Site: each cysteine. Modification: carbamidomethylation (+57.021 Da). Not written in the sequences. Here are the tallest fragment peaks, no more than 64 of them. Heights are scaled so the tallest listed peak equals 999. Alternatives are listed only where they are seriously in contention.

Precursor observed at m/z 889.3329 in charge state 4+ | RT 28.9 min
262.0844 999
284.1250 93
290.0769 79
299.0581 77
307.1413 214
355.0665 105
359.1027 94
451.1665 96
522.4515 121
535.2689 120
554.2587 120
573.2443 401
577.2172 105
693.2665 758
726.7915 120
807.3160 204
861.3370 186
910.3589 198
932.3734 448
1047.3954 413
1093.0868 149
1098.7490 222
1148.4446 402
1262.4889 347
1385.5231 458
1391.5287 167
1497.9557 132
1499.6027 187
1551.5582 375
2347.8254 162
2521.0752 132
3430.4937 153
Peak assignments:
307.1413 y2 +CK
573.2443 y4 +HE
861.3370 y6 +CQ
932.3734 y7 +A
1047.3954 y8 +D
1148.4446 y9 +T
1262.4889 y10 +N
1391.5287 y11 +E
1551.5582 y12 +C
262.0844 b2 +TC
577.2172 b11-H2O²⁺
284.1250 internal-PEG
Top hit: TCPEGSEASHDTCVDIDECENTDACQHECK (probable)
Elemental formula: C135H208N42O61S5
Calculated monoisotopic mass: 3553.3069 Da
Matched intensity: 53%
Bond coverage: 10 of 29
Order not shown by the fragments: T1-C2, P3-E18, C25-Q26, H27-E28, C29-K30

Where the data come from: Organism of origin: Homo sapiens. Experimental condition: material: urine; method: MStern blot, Q Exactive, 75 min gradient, DDA. Digestion was done with trypsin. Which fragmentation method? HCD.